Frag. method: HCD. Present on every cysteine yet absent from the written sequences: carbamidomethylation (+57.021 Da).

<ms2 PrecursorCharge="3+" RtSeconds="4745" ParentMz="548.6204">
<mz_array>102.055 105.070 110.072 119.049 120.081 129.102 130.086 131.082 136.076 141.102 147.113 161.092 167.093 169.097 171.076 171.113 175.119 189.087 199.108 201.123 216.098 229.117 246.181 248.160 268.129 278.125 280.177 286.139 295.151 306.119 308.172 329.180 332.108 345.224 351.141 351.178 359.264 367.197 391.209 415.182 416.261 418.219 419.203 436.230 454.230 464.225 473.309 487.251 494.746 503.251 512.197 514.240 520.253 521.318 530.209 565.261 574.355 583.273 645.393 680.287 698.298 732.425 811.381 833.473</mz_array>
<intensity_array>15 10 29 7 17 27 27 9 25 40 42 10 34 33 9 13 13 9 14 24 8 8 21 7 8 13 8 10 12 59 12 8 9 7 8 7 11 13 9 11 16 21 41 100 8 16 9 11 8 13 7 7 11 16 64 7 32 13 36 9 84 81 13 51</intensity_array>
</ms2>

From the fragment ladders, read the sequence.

The precursor's neutral mass is 1642.839 Da, given m/z 548.6204 and charge 3+.

Reading from the C-terminal end, the y series starts at water plus a proton (19.018):
y1 147.113: +128.095 = K
y2 246.181: +99.068 = V
y3 359.264: +113.083 = L/I
y4 473.309: +114.045 = N
y5 574.355: +101.046 = T
y6 645.393: +71.038 = A
y7 732.425: +87.032 = S
y8 833.473: +101.048 = T
MH+ - last y ion: 810.37 = a gap that this step does not resolve

From a start of one proton (1.007), the b ions read from the N-terminal end:
b2 169.097: +168.090 = a gap that may be A + P (this step gives no order)
b4 367.197: +198.100 = a gap that may be P + T (this step gives no order)
b5 454.230: +87.033 = S
b6 583.273: +129.043 = E
b7 698.298: +115.025 = D
b8 811.381: +113.083 = L/I

Reading, N- to C-terminus: <gap 168.090><gap 198.100>SEDLTSATNLVK (unresolved stretches are given as masses). Leu and Ile weigh the same, so both are written L.

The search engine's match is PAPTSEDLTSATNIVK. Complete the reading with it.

168.090: PA, 168.090 by calculation
198.100: PT, 198.100 by calculation
Its calculated mass is 1642.841 Da, and the precursor gives 1642.839.

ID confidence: confident
Peak annotations:
147.113: y1 +K
246.181: y2 +V
359.264: y3 +I
473.309: y4 +N
574.355: y5 +T
645.393: y6 +A
732.425: y7 +S
833.473: y8 +T
169.097: b2 +PA
367.197: b4 +PT
454.230: b5 +S
583.273: b6 +E
698.298: b7 +D
811.381: b8 +L
129.102: y1-H2O
130.086: y1-NH3
565.261: b6-H2O
680.287: b7-H2O
141.102: a2
268.129: int(PTS-H2O)
286.139: int(PTS)
329.180: int(TNI)
332.108: int(SED)
415.182: int(PTSE)
530.209: int(PTSED)
102.055: immonium E